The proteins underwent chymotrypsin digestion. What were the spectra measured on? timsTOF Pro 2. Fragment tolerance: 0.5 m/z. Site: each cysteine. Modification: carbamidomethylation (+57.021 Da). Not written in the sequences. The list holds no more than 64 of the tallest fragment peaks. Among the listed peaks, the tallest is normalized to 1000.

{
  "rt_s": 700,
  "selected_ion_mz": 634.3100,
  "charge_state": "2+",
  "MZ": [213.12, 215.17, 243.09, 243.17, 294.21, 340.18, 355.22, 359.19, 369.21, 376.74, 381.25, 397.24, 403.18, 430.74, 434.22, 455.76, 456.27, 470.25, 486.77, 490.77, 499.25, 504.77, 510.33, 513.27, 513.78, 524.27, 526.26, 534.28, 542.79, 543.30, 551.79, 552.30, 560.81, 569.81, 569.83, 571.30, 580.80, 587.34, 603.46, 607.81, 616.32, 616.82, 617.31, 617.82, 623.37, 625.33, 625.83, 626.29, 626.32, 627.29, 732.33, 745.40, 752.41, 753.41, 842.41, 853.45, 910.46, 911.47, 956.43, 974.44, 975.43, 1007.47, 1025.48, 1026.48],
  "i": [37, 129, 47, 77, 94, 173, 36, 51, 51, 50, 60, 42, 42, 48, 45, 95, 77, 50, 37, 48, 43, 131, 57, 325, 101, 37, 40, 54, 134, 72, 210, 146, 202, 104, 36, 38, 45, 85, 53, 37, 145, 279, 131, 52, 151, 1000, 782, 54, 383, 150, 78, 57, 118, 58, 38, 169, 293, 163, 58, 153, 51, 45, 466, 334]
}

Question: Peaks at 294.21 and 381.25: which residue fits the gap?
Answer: Gap: 87.04 | Match: serine (S) | Residue mass: 87.03

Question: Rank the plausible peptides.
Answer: ELDGTENKSKF
Reliability: very strong

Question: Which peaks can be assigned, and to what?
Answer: 294.21: y2+, 381.25: y3+, 623.37: y5+, 752.41: y6+, 376.74: y6++, 853.45: y7+, 910.46: y8+, 455.76: y8++, 1025.48: y9+, 513.27: y9++, 569.81: y10++, 243.17: b2+, 974.44: b9+, 551.79: b10++, 1007.47: y9-H2O+, 560.81: y10-H2O++, 340.18: b3-H2O+, 397.24: b4-H2O+, 956.43: b9-H2O+, 215.17: a2+, 625.33: parent-H2O++, 753.41: y6+ iso1, 911.47: y8+ iso1, 975.43: b9+ iso1, 1026.48: y9+ iso1